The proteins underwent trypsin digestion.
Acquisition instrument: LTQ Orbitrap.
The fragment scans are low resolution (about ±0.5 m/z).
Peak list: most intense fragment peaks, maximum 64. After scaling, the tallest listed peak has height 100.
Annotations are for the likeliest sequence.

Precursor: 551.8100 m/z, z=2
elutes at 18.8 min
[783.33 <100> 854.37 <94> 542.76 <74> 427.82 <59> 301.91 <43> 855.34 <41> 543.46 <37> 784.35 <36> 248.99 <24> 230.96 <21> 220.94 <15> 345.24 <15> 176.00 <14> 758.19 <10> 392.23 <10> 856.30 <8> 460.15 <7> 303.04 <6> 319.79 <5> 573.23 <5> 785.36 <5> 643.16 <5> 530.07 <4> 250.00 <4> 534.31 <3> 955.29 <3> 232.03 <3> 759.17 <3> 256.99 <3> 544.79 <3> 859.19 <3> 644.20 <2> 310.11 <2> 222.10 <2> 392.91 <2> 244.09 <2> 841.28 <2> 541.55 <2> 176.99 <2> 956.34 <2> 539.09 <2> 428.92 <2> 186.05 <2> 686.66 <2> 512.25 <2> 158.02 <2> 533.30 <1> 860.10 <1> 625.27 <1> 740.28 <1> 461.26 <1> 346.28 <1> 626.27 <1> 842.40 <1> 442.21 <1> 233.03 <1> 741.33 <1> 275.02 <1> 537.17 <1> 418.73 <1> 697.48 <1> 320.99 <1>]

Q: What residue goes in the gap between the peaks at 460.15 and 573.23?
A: That is a gap of 113.08, so it matches leucine or isoleucine (L/I) (residue mass 113.08).

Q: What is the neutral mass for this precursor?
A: Neutral mass = 2 × (m/z − 1.00728) = 1101.605 Da.

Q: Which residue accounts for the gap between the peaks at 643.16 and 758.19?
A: The spacing of 115.03 matches aspartate (D), whose residue mass is 115.03.

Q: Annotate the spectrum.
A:
m/z 220.94: a2
m/z 230.96: b2-18
m/z 244.09: y2
m/z 248.99: b2
m/z 301.91: b3-18
m/z 345.24: y3
m/z 392.23: y7^2
m/z 427.82: y8^2
m/z 460.15: y4
m/z 461.26: y4 M+1
m/z 530.07: b5
m/z 542.76: parent-18^2
m/z 573.23: y5
m/z 643.16: b6
m/z 644.20: b6 M+1
m/z 758.19: b7
m/z 759.17: b7 M+1
m/z 783.33: y7
m/z 784.35: y7 M+1
m/z 841.28: b8-18
m/z 842.40: b8-18 M+1
m/z 854.37: y8
m/z 855.34: y8 M+1
m/z 859.19: b8
m/z 860.10: b8 M+1
m/z 955.29: y9

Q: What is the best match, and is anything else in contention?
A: FTAPLLDTPK
Confidence: 0.99

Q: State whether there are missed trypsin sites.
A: Zero.